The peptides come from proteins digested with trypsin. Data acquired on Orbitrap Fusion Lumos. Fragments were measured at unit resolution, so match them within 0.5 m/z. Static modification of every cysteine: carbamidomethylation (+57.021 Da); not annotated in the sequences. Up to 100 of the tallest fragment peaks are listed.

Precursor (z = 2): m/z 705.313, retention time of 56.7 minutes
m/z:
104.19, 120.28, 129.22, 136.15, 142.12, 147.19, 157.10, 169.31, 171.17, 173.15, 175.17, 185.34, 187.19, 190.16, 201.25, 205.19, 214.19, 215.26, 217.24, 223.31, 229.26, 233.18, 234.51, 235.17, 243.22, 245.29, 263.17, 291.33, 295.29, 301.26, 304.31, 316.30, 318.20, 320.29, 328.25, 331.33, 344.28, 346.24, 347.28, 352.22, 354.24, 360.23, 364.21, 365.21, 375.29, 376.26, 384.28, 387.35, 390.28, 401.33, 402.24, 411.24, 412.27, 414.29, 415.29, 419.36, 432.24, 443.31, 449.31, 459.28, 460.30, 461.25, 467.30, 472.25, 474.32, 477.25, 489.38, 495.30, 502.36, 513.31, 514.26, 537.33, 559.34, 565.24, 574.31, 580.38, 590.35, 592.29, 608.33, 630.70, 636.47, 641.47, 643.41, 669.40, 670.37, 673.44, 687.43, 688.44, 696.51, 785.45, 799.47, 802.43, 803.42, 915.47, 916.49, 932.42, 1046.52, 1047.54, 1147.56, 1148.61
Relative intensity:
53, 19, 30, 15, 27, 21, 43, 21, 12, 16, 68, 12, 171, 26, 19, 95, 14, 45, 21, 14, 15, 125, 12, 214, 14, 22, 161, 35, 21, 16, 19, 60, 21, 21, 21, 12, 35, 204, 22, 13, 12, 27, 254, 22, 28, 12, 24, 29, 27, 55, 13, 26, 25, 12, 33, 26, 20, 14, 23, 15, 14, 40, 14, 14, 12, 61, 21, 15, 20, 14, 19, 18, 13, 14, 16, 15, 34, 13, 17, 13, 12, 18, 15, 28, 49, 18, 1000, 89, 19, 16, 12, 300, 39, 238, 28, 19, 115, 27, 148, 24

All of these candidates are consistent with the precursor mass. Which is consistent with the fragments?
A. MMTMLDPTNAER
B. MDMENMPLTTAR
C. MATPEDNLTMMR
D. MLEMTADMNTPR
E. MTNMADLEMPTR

(A)
Ion matches (b and y): 17 for A, 2 for B, 3 for C, 3 for D and 4 for E.

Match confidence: 0.99
Fragment matches: 157.10 is y(1)-18; 175.17 is y(1); 235.17 is a(2); 263.17 is b(2); 344.28 is y(6)^2; 346.24 is b(3)-18; 364.21 is b(3); 365.21 is b(3) isotope; 375.29 is y(3); 477.25 is b(4)-18; 489.38 is y(4); 669.40 is y(6)-18; 670.37 is y(6)-17; 687.43 is y(6); 688.44 is y(6) isotope; 802.43 is y(7); 803.42 is y(7) isotope; 915.47 is y(8); 916.49 is y(8) isotope; 1046.52 is y(9); 1047.54 is y(9) isotope; 1147.56 is y(10); 1148.61 is y(10) isotope